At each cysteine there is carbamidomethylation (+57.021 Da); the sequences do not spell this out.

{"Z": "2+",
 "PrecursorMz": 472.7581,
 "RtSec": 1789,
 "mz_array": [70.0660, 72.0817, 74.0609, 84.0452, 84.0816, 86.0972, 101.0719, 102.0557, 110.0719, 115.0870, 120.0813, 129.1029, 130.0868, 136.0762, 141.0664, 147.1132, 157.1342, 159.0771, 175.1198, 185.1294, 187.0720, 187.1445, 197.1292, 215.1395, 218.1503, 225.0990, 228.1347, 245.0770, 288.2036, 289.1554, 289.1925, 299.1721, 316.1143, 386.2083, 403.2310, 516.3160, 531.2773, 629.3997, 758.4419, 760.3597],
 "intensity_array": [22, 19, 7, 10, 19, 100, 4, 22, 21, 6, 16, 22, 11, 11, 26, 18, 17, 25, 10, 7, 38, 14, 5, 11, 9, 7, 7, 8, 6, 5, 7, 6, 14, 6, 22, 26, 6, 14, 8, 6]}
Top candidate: ADELINAAK [99%]
Modified residues: none
Elemental formula: C40H69N11O15
Precursor error: +4.4 ppm
Intensity explained: 62%
Organism: Homo sapiens
Order taken from the database: A1-D2, N6-A7
Peak annotations:
Imm-E-H2O: 84.0452
Imm-K-NH3: 84.0816
Imm-L/I: 86.0972
Imm-E: 102.0557
y1-H2O: 129.1029
y1-NH3: 130.0868
y1: 147.1132
a2: 159.0771
b2: 187.0720
y2: 218.1503
internal-IN: 228.1347
internal-DE: 245.0770
internal-INA: 299.1721
b3: 316.1143
y4-NH3: 386.2083
y4: 403.2310
y5: 516.3160
y6: 629.3997
y7: 758.4419

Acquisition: Species of origin: Homo sapiens. The sample: treatment: vehicle (DMSO); time: 7 h; method: label-free. Digest: trypsin. Fragmented by HCD.